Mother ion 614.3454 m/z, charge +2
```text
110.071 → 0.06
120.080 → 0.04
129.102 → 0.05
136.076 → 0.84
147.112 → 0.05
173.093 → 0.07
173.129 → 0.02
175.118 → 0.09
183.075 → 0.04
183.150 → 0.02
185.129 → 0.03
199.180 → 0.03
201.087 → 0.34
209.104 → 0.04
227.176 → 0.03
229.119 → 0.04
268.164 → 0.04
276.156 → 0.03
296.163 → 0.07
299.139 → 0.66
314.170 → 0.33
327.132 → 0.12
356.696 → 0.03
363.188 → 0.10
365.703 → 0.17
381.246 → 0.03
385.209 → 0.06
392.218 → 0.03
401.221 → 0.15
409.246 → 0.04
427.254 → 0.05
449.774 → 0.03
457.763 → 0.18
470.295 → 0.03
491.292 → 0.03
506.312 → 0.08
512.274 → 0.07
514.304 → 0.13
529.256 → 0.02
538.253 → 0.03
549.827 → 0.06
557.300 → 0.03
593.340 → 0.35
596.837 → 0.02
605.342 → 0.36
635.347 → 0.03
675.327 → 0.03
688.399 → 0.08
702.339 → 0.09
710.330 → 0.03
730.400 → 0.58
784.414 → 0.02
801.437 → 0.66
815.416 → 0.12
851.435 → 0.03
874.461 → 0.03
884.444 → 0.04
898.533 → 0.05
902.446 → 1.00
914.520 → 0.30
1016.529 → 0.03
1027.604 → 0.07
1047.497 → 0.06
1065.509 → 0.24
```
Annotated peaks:
- 175.118: y1
- 506.312: y4
- 593.340: y5
- 730.400: y6
- 365.703: y6^2+
- 801.437: y7
- 401.221: y7^2+
- 914.520: y8
- 457.763: y8^2+
- 1027.604: y9
- 514.304: y9^2+
- 549.827: y10^2+
- 201.087: b2
- 314.170: b3
- 427.254: b4
- 635.347: b6
- 356.696: y6-H2O^2+
- 784.414: y7-NH3
- 392.218: y7-H2O^2+
- 183.075: b2-H2O
- 296.163: b3-H2O
- 409.246: b4-H2O
- 851.435: b8-H2O
- 173.093: a2
- 605.342: parent-H2O^2+
- 185.129: int AL
- 199.180: int LL-CO
- 209.104: int AH
- 227.176: int LL
- 110.071: immonium H
- 120.080: immonium F
Peptide call: EALLAHSFLAR 99%
Chemical formula: C56H90N16O15; Calculated mass: 1226.6772 Da; Precursor error: -0.7 ppm; Matched intensity: 52%; Observed mass: 1226.676 Da; Order not fixed by the main ion series: F8-A10

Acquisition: Sample details: run type: standard. The fragments were produced by HCD. The sample consists of synthetic peptides.